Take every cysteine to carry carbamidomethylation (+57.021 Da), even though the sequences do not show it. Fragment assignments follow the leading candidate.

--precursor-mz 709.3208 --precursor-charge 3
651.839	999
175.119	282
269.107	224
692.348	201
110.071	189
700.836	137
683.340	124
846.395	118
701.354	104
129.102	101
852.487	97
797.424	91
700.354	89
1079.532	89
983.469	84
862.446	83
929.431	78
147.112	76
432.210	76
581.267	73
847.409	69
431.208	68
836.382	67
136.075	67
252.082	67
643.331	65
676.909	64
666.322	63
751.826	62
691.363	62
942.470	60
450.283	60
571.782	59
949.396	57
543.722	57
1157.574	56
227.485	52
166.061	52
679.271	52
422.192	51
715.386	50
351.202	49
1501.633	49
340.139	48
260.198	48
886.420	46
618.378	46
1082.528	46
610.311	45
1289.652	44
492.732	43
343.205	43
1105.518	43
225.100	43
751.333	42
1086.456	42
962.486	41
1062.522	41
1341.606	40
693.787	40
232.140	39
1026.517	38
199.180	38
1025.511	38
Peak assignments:
ion	m/z
Imm-H	110.071
Imm-Y	136.075
y(1)	175.119
y(2)	232.140
b(2)	269.107
y(5)-NH3	666.322
y(5)	683.340
y(12)^2	751.333
y(14)^2	836.382
y(6)	846.395
y(16)^2	929.431
y(7)	983.469
y(8)	1082.528
y(11)	1341.606
y(12)	1501.633
Candidate: MHSVGICGSDVHYWQHGR (99%)
Modifications: only the fixed ones; Explained intensity: 27%; Source protein: Sorbitol dehydrogenase (SORD, Q58D31); Residues: 38-55; Taxon: Bos taurus; Precursor neutral mass: 2124.941 Da

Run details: Species of origin: Bos taurus. The sample: strain: Holstein; material: rumen epithelium. The peptides come from proteins digested with trypsin. Acquisition details: instrument Q Exactive HF, fragmentation HCD.